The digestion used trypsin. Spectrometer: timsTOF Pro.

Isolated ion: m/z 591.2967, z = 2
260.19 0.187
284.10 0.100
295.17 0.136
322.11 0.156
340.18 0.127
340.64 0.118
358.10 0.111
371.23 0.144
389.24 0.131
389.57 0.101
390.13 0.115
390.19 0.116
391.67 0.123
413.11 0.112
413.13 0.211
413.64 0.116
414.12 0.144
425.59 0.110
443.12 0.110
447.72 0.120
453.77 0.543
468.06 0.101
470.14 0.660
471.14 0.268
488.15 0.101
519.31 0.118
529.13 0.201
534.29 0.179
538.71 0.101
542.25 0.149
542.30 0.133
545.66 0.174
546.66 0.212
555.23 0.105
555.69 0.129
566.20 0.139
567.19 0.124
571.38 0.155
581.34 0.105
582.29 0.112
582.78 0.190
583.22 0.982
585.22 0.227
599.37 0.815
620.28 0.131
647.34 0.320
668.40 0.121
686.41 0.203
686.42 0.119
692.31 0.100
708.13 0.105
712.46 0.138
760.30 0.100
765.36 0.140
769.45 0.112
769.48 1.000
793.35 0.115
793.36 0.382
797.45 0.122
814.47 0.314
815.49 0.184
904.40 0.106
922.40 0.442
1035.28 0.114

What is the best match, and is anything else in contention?
DC(+57.02)HGLPIEIK - 99%

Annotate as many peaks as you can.
769.48 y7+; 583.22 b5+; 599.37 y5+; 470.14 b4+; 453.77 y8++; 922.40 b8+; 793.36 b7+; 413.13 b3+; 582.78 precursor-NH3++; 260.19 y2+; 371.23 y3-H2O+; 712.46 y6+; 389.24 y3+; 340.18 PIE internal; 340.64 b6++; 582.29 precursor-H2O++; 904.40 b8-H2O+; 555.23 a5+

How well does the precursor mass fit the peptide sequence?
Calculation gives m/z 591.3028, hence an error of -10.3 ppm.